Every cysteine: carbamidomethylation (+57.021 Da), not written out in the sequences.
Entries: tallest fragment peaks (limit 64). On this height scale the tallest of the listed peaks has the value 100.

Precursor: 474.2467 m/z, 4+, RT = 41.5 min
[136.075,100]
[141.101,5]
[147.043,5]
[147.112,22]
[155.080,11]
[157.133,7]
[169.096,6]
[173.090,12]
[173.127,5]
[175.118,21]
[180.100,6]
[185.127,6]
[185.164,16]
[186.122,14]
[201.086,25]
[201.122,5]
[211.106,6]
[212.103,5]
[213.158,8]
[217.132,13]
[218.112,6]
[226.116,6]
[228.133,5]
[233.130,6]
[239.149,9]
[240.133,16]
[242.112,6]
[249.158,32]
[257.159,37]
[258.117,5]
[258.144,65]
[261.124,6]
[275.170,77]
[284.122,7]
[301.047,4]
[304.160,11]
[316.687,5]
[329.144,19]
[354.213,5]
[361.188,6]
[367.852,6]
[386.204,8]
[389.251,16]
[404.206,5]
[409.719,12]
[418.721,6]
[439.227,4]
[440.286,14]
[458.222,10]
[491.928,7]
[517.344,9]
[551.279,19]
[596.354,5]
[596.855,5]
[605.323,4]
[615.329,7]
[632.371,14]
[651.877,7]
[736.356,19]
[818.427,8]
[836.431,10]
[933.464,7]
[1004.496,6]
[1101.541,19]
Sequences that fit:
* YLSGPFKPADGEDKTLR (99%)
Precursor error: -2.9 ppm; Share of listed intensity explained: 47%; Bond coverage: 10 of 16; From protein: DUF5666 domain-containing protein (NITMOv2_4586, A0A0K2GJD1); Protein's organism: Nitrospira moscoviensis; Precursor neutral mass: 1892.958 Da
Annotation:
immonium Y	136.08
y1	175.12
y3-H2O 2+	186.12
int(LSG-H2O)	240.13
int(SGP)	242.11
a2	249.16
int(LSG)	258.14
int(PAD)	284.12
y5 2+	316.69
y10 3+	367.85
y3	389.25
y7 2+	409.72
y8-H2O 2+	458.22
y13 3+	491.93
y4	517.34
y10 2+	551.28
y11 2+	615.33
y5	632.37
y7	818.43
y8	933.46
y9	1004.50
y10	1101.54

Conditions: The origin of the sample is Nitrospira moscoviensis. Cleavage enzyme: trypsin. The mass spectrometer was Q Exactive.